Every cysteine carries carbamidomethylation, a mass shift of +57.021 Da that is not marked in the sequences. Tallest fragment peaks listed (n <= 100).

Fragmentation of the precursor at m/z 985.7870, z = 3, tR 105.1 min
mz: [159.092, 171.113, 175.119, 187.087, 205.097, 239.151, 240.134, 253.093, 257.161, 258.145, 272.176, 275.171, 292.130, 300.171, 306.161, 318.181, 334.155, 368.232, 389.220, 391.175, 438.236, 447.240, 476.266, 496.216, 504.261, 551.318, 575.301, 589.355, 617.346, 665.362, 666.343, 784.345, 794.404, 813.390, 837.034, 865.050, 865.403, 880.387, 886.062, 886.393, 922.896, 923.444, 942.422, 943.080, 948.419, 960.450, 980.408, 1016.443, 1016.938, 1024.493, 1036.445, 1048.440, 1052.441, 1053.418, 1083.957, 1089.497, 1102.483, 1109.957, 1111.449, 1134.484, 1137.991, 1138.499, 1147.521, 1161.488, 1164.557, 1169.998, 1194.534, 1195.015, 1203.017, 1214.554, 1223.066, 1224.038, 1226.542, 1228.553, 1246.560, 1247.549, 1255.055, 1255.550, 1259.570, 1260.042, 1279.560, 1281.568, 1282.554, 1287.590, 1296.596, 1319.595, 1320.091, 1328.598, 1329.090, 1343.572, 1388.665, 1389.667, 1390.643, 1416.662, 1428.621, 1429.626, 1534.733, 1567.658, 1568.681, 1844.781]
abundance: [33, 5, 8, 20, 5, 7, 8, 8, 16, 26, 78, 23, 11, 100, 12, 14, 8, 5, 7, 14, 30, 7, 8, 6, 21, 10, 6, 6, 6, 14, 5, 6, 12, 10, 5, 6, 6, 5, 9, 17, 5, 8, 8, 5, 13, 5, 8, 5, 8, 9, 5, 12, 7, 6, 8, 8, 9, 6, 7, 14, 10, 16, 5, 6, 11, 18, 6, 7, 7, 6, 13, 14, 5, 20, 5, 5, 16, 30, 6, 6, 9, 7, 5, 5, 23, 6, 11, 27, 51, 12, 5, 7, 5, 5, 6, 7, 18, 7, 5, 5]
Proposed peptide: IWFGLATAHDFESHDGM[Oxidation]TEENLYQK
Reliability: confident, 99%
Formula: C132H187N33O43S | Monoisotopic mass: 2954.3181 Da | Mass error: +7.1 ppm | Bond coverage: 17 of 24 | Order taken from the database: I1-W2, H9-E12, S13-H14, G16-M17, Q24-K25
Assignments:
300.17 → b2
272.18 → a2
1329.09 → y23^2 iso1
159.09 → immonium W
438.24 → y3
1255.55 → y22^2 iso1
1328.60 → y23^2
258.15 → y2-NH3
275.17 → y2
504.26 → b4
1228.55 → y10
1170.00 → y20^2
886.39 → y23^3 iso1
257.16 → y2-H2O
1255.06 → y22^2
391.18 → int WFG
1134.48 → y19^2
318.18 → int FGL
665.36 → y5
794.40 → y6
1343.57 → y11
306.16 → int WF-CO
1048.44 → y17^2
1164.56 → y10-CH4SO
1320.09 → y23-H2O^2 iso1
292.13 → int YQ
551.32 → y4
1024.49 → y8
886.06 → y23^3
1102.48 → y19-CH4SO^2
1016.94 → b18^2
334.16 → int WF
1083.96 → y18^2
476.27 → a4
923.44 → y7
253.09 → int HD
1389.67 → b12 iso1
1567.66 → y13
389.22 → int FGLA
447.24 → b3
1203.02 → b21^2
617.35 → b5
1161.49 → y20-NH3^2
589.36 → a5
784.35 → y13^2
1194.53 → y21-CH4SO^2
1319.60 → y23-H2O^2
1388.67 → b12
1226.54 → y21^2
837.03 → y22^3
205.10 → int FG
171.11 → int GL
1016.44 → y17-CH4SO^2

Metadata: Protease: trypsin. The instrument used was Q Exactive.